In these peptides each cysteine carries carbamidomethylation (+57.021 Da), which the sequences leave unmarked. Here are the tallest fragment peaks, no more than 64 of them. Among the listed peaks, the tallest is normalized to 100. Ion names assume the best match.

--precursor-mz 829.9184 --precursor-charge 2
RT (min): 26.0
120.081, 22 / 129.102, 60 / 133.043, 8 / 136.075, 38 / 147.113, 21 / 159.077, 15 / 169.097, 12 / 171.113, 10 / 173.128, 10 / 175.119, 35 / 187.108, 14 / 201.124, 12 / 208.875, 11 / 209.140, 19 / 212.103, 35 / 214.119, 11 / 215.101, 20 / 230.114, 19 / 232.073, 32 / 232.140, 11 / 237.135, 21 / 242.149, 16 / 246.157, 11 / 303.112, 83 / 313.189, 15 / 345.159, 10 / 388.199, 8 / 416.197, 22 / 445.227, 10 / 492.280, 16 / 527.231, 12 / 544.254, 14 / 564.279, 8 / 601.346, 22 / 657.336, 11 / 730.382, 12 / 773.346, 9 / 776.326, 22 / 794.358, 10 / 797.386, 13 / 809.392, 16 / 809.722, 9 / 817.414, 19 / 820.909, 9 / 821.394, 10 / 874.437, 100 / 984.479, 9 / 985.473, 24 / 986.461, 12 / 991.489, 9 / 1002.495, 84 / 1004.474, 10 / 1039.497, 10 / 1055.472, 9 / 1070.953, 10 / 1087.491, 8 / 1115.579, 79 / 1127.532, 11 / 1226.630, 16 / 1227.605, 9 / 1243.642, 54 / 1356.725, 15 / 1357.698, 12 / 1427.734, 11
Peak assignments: imm(C(cam)) = 133.043, y1 = 175.119, b2 = 232.073, internal LQ = 242.149, y2 = 246.157, b3 = 303.112, internal ALQ = 313.189, internal CAL = 345.159, a4 = 388.199, b4 = 416.197, b5-NH3 = 527.231, b5 = 544.254, y6 = 601.346, b6 = 657.336, y7 = 730.382, y8 = 817.414, p-H2O^2 = 820.909, p-NH3^2 = 821.394, y9 = 874.437, y10-H2O = 984.479, y10-NH3 = 985.473, y10 = 1002.495, y11 = 1115.579, y12 = 1243.642, y13 = 1356.725
Sequences that fit:
1. ACALQLQGSEGANIAR (confidence 99%)
Modified residues: only the fixed ones
Molecular formula: C67H115N23O24S
Calculated monoisotopic mass: 1657.8206 Da
Precursor error: +1.0 ppm
Intensity explained: 54%
Bond coverage: 11 of 15
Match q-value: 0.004
Cleavage: one end was not made by the enzyme

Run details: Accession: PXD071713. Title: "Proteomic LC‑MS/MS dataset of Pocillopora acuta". Organism: Pocillopora acuta. Pools of 10 larvae extracted with TFA and neutralised with Tris, reduced (TCEP), alkylated (chloroacetamide), trypsin-digested and C18-desalted. NanoLC on CSH C18 with a 45 min gradient, Q Exactive HF, positive ESI, Top20 DDA. Sample details: material: whole larvae (pool of 10); time: stage 4 settler. Digestion protease: trypsin. Acquisition details: instrument Q Exactive HF, fragmentation HCD.